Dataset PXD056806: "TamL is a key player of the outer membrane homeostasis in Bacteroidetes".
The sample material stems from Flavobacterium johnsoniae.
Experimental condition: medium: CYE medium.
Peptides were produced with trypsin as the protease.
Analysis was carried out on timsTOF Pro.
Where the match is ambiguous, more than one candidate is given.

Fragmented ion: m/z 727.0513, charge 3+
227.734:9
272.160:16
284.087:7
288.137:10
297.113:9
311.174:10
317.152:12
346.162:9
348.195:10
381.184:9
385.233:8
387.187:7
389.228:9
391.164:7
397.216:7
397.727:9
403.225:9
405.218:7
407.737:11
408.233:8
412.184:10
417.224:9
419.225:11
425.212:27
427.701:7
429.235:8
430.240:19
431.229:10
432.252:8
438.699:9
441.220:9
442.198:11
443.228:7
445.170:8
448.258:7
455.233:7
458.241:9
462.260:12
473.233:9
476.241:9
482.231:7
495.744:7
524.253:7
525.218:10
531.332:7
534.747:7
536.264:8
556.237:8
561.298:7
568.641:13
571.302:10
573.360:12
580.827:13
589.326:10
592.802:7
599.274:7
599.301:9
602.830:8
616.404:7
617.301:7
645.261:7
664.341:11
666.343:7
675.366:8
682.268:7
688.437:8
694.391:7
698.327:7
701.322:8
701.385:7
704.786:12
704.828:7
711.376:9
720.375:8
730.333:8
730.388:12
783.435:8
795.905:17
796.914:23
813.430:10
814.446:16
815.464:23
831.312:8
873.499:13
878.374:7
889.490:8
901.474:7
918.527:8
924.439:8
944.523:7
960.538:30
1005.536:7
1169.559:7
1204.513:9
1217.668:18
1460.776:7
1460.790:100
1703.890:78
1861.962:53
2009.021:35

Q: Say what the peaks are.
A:
y5 616.40
y7 +QE 873.50
y8 +S 960.54
y10++ +TV 580.83
y11 +G 1217.67
y14++ +GNA 730.39
y15++ +M 795.91
y16 +L 1703.89
y18 +SA 1861.96
y19 +F 2009.02
b4 405.22
b5 +A 476.24
b6 +L 589.33
b7 +M 720.38
b5-H2O 458.24
int SAL 272.16
int IFSA 419.23

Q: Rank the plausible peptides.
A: GIFSALMGNAGTVSQEDLLKK (firm, 99%)

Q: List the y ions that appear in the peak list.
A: y5, y7, y8, y10, y11, y14, y15, y16, y18 and y19.

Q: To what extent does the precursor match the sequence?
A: The calculated value is m/z 727.0524, and the resulting error is -1.6 ppm.